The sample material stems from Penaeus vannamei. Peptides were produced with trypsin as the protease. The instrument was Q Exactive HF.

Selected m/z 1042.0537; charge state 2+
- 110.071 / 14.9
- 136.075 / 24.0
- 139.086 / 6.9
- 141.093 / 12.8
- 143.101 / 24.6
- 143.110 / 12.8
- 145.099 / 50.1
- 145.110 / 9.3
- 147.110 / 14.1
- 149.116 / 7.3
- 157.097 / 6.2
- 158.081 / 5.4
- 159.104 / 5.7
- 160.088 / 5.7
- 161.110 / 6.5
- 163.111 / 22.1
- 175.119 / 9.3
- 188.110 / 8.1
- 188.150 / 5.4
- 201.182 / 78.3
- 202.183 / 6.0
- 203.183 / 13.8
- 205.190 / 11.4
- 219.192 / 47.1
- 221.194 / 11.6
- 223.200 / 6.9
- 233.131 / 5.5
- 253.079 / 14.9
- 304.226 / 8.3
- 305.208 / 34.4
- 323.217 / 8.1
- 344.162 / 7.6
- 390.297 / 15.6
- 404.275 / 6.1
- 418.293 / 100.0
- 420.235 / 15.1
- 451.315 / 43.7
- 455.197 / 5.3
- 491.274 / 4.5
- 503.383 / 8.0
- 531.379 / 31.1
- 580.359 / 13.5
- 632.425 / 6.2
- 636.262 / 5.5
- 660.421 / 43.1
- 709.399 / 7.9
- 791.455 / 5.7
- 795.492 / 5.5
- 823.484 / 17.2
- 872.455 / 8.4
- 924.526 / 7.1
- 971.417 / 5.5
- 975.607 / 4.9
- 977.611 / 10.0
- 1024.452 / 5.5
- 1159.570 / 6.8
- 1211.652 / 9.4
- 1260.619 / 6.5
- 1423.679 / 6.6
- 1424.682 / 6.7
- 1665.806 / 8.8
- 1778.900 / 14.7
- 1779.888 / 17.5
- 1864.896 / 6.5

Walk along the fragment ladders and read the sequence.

The precursor's neutral mass is 2082.093 Da, given m/z 1042.0537 and charge 2+.

y series from the C-terminal end, starting value H2O + H+ (19.018):
y1 451.315: +432.297 = K(+304.21)
y2 580.359: +129.044 = E
y3 709.399: +129.040 = E
y4 872.455: +163.056 = Y
y? 1159.570: +287.115 = perhaps T + W (order unknown)
y? 1260.619: +101.049 = T
y? 1423.679: +163.060 = Y
y? 1665.806: +242.127 = perhaps E + L/I (order unknown)
From the last y ion up to MH+: 417.29 = L/I with the terminal +304.21

b ions read from the N-terminal end; the starting point is a proton (1.007):
b1 418.293: +417.286 = L/I with the terminal +304.21
b2 531.379: +113.086 = L/I
b3 660.421: +129.042 = E
b4 823.484: +163.063 = Y
b5 924.526: +101.042 = T
b? 1211.652: +287.126 = perhaps M + R, or T + W (order unknown)

So far the sequence reads (itraq8)-LLEYT<gap 287.126>YEEK(itraq8), with masses in place of the unread parts. Mass does not tell L from I, so L stands for either.

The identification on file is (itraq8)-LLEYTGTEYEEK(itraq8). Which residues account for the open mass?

- GTE: calculated 287.112, observed 287.126
Whole peptide: calculated 2082.098 Da, measured 2082.093.

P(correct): 99%
Fragment matches: 418.29 is b1, 451.32 is y1, 660.42 is b3, 305.21 is whole tag, 531.38 is b2, 136.08 is immonium Y, 823.48 is b4, 390.30 is a1, 580.36 is y2, 1211.65 is b8, 1665.81 is y11, 872.46 is y4, 503.38 is a2, 709.40 is y3, 924.53 is b5, 1159.57 is y7, 1424.68 is y9 isotope, 1423.68 is y9, 1260.62 is y8, 632.43 is a3, 795.49 is a4